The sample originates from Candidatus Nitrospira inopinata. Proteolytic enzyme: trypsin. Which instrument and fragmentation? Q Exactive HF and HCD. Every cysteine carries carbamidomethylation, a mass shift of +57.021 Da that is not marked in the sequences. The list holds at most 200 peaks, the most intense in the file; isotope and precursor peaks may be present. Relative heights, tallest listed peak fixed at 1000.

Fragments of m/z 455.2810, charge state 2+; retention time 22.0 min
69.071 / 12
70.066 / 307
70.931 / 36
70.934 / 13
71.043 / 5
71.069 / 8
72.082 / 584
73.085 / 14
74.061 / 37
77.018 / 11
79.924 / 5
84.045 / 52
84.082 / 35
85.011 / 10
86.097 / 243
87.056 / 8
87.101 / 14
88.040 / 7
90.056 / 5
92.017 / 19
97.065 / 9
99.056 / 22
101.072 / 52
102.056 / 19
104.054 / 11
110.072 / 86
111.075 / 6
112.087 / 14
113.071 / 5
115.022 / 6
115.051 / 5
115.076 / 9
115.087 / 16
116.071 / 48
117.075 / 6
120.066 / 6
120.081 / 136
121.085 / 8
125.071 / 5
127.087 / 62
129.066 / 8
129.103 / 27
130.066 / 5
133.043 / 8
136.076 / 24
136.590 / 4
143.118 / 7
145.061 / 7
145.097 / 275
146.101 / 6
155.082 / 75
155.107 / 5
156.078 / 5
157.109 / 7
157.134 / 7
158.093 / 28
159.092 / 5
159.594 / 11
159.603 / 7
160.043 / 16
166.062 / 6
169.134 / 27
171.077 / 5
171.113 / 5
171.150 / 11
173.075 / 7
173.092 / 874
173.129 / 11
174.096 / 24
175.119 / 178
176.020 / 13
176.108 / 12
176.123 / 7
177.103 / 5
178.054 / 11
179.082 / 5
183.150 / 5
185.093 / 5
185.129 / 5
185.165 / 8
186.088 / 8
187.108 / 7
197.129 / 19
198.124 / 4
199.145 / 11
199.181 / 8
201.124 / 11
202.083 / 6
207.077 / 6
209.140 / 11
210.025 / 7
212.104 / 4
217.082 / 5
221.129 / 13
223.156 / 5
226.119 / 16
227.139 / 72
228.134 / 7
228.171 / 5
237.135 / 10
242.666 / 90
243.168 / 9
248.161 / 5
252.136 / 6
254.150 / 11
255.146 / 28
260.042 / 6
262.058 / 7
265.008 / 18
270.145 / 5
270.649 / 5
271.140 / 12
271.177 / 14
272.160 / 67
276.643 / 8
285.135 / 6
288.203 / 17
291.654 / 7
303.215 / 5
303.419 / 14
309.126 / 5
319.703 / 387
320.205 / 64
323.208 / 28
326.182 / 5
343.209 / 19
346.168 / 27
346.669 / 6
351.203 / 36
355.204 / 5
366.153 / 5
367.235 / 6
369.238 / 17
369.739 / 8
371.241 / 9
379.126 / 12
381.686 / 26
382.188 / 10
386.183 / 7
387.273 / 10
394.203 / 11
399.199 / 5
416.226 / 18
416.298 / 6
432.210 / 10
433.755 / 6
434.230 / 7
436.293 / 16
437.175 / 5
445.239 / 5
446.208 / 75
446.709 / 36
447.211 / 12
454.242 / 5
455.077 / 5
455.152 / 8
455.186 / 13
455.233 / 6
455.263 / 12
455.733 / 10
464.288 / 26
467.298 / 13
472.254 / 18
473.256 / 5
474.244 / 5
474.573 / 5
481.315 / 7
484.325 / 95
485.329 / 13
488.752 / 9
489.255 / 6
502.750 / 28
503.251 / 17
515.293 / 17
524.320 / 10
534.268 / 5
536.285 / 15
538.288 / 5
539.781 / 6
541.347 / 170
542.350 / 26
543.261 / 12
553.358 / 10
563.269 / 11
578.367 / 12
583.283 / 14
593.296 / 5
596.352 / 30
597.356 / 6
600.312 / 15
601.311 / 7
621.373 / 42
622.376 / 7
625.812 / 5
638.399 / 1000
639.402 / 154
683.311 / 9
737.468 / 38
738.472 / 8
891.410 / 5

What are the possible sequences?
TAVPGPVLR
Probability correct: 99%

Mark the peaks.
175.119 -> y1+, 288.203 -> y2+, 387.273 -> y3+, 484.325 -> y4+, 242.666 -> y4++, 541.347 -> y5+, 271.177 -> y5++, 638.399 -> y6+, 319.703 -> y6++, 737.468 -> y7+, 369.238 -> y7++, 173.092 -> b2+, 272.160 -> b3+, 157.109 -> y1-H2O+, 158.093 -> y1-NH3+, 467.298 -> y4-NH3+, 524.320 -> y5-NH3+, 621.373 -> y6-NH3+, 155.082 -> b2-H2O+, 254.150 -> b3-H2O+, 351.203 -> b4-H2O+, 74.061 -> a1+, 145.097 -> a2+, 143.118 -> int(AV-CO), 169.134 -> int(VP-CO), 171.113 -> int(AV), 197.129 -> int(VP), 252.136 -> int(PGP), 367.235 -> int(GPVL), 464.288 -> int(PGPVL), 70.066 -> immonium P, 72.082 -> immonium V, 86.097 -> immonium L/I, 112.087 -> immonium R-NH3, 73.085 -> immonium V isotope, 87.101 -> immonium L/I isotope, 146.101 -> a2+ isotope, 174.096 -> b2+ isotope, 176.123 -> y1+ isotope, 243.168 -> y4++ isotope, 320.205 -> y6++ isotope, 369.739 -> y7++ isotope, 485.329 -> y4+ isotope, 542.350 -> y5+ isotope, 622.376 -> y6-NH3+ isotope, 639.402 -> y6+ isotope, 738.472 -> y7+ isotope